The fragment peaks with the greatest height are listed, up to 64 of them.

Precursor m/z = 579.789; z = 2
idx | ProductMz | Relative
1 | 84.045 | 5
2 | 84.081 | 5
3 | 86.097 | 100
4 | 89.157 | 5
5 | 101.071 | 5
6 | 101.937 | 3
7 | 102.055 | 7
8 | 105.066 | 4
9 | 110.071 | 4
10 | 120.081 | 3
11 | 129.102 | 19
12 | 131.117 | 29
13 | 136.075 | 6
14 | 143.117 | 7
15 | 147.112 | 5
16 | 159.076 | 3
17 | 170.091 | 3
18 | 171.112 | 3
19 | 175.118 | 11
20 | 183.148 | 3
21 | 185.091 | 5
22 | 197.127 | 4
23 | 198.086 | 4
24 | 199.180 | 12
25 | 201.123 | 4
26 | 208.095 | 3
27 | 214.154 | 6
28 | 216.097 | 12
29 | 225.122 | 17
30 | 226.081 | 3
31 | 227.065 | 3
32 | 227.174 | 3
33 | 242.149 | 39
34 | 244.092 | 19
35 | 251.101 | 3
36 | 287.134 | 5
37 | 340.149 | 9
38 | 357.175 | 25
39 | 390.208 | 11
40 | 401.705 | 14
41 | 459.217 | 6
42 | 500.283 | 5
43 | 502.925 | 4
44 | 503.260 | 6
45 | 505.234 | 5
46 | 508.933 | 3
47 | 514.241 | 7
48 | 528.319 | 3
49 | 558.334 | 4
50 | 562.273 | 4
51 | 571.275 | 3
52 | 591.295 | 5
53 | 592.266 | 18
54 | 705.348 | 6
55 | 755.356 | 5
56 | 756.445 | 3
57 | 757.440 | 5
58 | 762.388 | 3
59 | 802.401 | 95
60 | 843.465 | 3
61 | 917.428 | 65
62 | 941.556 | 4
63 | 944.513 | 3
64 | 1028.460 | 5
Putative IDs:
* LQDPLSDQSR	0.99
Formula: C47H79N15O19
Matched intensity: 70%
Neutral mass: 1157.563 Da
Assignments: 84.045 -> immonium Q-NH3; 86.097 -> immonium L/I; 101.071 -> immonium Q; 175.118 -> y1; 198.086 -> internal QS-H2O; 201.123 -> internal LS; 214.154 -> a2; 216.097 -> internal QS; 225.122 -> b2-NH3; 242.149 -> b2; 244.092 -> internal QD; 340.149 -> b3-NH3; 357.175 -> b3; 390.208 -> y3; 401.705 -> y7++; 459.217 -> y8++; 505.234 -> y4; 514.241 -> y9-H2O++; 571.275 -> prec-NH3++; 592.266 -> y5; 705.348 -> y6; 802.401 -> y7; 917.428 -> y8; 1028.460 -> y9-NH3

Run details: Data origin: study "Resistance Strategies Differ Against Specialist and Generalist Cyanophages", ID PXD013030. The sample: organism: Synechococcus; treatment: cyanophage infection. Cleavage enzyme: trypsin. Fragment spectra were generated by HCD and measured on Q Exactive.